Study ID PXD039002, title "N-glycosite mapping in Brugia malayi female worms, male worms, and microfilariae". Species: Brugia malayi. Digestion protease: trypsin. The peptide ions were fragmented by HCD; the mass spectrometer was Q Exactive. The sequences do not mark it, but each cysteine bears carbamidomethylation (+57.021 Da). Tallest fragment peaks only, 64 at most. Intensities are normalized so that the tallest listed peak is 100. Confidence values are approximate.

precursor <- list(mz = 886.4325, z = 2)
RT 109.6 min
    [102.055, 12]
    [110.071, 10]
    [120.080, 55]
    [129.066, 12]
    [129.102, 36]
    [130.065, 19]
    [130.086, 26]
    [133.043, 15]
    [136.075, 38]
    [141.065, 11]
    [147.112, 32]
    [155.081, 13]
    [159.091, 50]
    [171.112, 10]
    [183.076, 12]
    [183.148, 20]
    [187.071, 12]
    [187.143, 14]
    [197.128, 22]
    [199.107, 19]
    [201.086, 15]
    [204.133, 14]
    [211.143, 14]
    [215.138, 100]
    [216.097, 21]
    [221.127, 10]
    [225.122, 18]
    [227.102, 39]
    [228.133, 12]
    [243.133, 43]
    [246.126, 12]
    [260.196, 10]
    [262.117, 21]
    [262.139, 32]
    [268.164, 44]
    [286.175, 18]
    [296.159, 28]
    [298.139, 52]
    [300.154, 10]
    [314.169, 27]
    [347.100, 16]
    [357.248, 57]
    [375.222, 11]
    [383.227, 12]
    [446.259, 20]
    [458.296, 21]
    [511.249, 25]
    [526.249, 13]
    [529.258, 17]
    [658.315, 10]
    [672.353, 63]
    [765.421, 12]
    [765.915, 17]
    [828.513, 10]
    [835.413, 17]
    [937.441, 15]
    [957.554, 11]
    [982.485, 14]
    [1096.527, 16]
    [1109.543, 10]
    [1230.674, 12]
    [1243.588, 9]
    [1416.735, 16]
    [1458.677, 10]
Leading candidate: [+42.0106]-GTINTFNFYPEAIDK 0.99
PTMs: acetylation on the N-terminus
Chemical formula: C82H118N18O26
Monoisotopic mass: 1770.8465 Da
Precursor mass error: +2.2 ppm
Share of listed intensity explained: 45%
Backbone bonds with an ion: 11 of 14
Neutral mass: 1770.850 Da
Order not shown by the fragments: G1-T2, N4-T5, P10-E11
Identified fragments:
    [102.055, 12] E immonium
    [110.071, 10] unknown
    [120.080, 55] F immonium
    [129.066, 12] unknown
    [129.102, 36] y(1)-H2O
    [130.065, 19] unknown
    [130.086, 26] y(1)-NH3
    [133.043, 15] unknown
    [136.075, 38] Y immonium
    [141.065, 11] unknown
    [147.112, 32] y(1)
    [155.081, 13] unknown
    [159.091, 50] unknown
    [171.112, 10] unknown
    [183.076, 12] b(2)-H2O
    [183.148, 20] unknown
    [187.071, 12] unknown
    [187.143, 14] unknown
    [197.128, 22] unknown
    [199.107, 19] unknown
    [201.086, 15] b(2)
    [204.133, 14] unknown
    [211.143, 14] unknown
    [215.138, 100] unknown
    [216.097, 21] unknown
    [221.127, 10] unknown
    [225.122, 18] unknown
    [227.102, 39] unknown
    [228.133, 12] unknown
    [243.133, 43] unknown
    [246.126, 12] unknown
    [260.196, 10] unknown
    [262.117, 21] unknown
    [262.139, 32] y(2)
    [268.164, 44] unknown
    [286.175, 18] a(3)
    [296.159, 28] b(3)-H2O
    [298.139, 52] int(PEA)
    [300.154, 10] int(AID)
    [314.169, 27] b(3)
    [347.100, 16] unknown
    [357.248, 57] unknown
    [375.222, 11] y(3)
    [383.227, 12] unknown
    [446.259, 20] y(4)
    [458.296, 21] unknown
    [511.249, 25] b(5)-H2O
    [526.249, 13] int(PEAID)
    [529.258, 17] b(5)
    [658.315, 10] b(6)-H2O
    [672.353, 63] y(6)
    [765.421, 12] unknown
    [765.915, 17] unknown
    [828.513, 10] unknown
    [835.413, 17] y(7)
    [937.441, 15] b(8)
    [957.554, 11] unknown
    [982.485, 14] y(8)
    [1096.527, 16] y(9)
    [1109.543, 10] unknown
    [1230.674, 12] unknown
    [1243.588, 9] y(10)
    [1416.735, 16] unknown
    [1458.677, 10] y(12)
Probably mixed in: ELIGECLETGVLTPLK (2+, m/z 886.48): b(2) at 243.133, y(2) at 260.196, y(3) at 357.248, y(4) at 458.296, y(8) at 828.513, y(9) at 957.554, y(11) at 1230.674, y(13) at 1416.735